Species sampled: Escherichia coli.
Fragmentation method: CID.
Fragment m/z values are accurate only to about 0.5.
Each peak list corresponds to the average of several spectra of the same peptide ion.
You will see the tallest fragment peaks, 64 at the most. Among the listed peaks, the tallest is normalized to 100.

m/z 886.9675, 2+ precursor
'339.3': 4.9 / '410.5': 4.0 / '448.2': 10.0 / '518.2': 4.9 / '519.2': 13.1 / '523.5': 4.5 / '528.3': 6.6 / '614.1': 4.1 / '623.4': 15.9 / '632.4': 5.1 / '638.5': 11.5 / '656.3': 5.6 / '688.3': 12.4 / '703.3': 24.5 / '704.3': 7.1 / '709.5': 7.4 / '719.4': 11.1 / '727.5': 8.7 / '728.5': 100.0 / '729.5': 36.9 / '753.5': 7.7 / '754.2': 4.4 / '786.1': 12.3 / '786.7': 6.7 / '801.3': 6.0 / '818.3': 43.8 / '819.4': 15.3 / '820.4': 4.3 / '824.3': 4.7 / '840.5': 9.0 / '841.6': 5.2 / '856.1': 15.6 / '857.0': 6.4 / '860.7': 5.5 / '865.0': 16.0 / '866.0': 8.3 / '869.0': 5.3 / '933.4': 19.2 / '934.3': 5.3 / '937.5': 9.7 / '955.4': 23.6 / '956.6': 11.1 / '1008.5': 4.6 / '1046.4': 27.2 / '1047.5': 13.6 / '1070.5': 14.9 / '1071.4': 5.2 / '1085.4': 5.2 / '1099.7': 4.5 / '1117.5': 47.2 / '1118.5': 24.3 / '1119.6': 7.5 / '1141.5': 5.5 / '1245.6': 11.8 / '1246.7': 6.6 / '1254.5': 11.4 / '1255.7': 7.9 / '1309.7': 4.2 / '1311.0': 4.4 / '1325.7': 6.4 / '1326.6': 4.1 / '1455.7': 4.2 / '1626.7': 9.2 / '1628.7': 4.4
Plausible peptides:
- TTDPLKALDDAIASVDK: 0.99
Elemental formula: C76H129N19O29; Theoretical neutral mass: 1771.9204 Da; Protein: Flagellin (fliC, P04949); Residues whose order the peaks leave open: P4-L5, S14-D16
Fragment assignments:
728.5 → y14^2
1117.5 → y11
818.3 → y8
1046.4 → y10
703.3 → y7
1118.5 → y11 iso1
955.4 → b9
933.4 → y9
623.4 → y12^2
819.4 → y8 iso1
1070.5 → b10
1047.5 → y10 iso1
519.2 → y5
786.1 → y15^2
1245.6 → y12
1254.5 → b12
956.6 → b9 iso1
719.4 → y14-H2O^2
448.2 → y4
937.5 → b9-H2O
1626.7 → b16
840.5 → b8
727.5 → b7
1255.7 → b12 iso1
704.3 → y7 iso1
528.3 → b5
1246.7 → y12 iso1
1325.7 → b13
801.3 → y8-NH3
656.3 → b6
1141.5 → b11
934.3 → y9 iso1
1071.4 → b10 iso1
841.6 → b8 iso1
632.4 → y6
1455.7 → y14
1326.6 → b13 iso1